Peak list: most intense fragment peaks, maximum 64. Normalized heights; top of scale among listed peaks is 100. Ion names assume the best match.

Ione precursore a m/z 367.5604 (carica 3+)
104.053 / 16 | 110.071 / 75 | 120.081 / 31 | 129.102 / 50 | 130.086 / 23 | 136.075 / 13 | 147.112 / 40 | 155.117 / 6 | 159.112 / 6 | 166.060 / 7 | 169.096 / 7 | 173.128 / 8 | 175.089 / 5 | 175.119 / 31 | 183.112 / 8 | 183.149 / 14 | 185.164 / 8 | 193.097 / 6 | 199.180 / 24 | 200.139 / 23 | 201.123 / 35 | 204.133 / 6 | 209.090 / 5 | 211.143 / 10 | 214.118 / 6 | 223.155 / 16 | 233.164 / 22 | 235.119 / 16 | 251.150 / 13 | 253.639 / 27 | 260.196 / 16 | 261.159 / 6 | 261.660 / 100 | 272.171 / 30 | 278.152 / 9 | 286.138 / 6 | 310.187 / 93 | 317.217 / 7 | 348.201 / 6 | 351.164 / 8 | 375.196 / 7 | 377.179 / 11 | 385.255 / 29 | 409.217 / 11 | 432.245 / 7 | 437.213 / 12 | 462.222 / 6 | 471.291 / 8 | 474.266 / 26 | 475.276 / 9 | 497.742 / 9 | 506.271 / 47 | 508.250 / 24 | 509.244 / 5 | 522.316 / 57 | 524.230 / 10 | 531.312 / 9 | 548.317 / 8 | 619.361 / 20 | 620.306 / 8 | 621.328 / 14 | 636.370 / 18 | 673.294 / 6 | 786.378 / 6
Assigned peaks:
ion	m/z
y_1 +K	147.112
y_3 +AV	317.217
y_3^2	159.112
y_4 +D	432.245
y_5 +V	531.312
b_4	471.291
y_1-H2O	129.102
y_1-NH3	130.086
Assignment: KTQLVVDAVK (probable)
Mods: none; Elemental formula: C49H89N13O15; Monoisotopic mass: 1099.6601 Da; Precursor error: -0.7 ppm; Explained intensity: 12%; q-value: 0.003; Neutral mass: 1099.659 Da; Residues the ladder does not order: K1-L4, A8-V9

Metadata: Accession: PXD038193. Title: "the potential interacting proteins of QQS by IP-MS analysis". Derived from Arabidopsis thaliana. Conditions of this sample: material: anthers; time: flower stage 12-15; genotype: wild type; extract: anti-FLAG immunoprecipitation. Digestion protease: trypsin. Data were collected with HCD fragmentation on LTQ.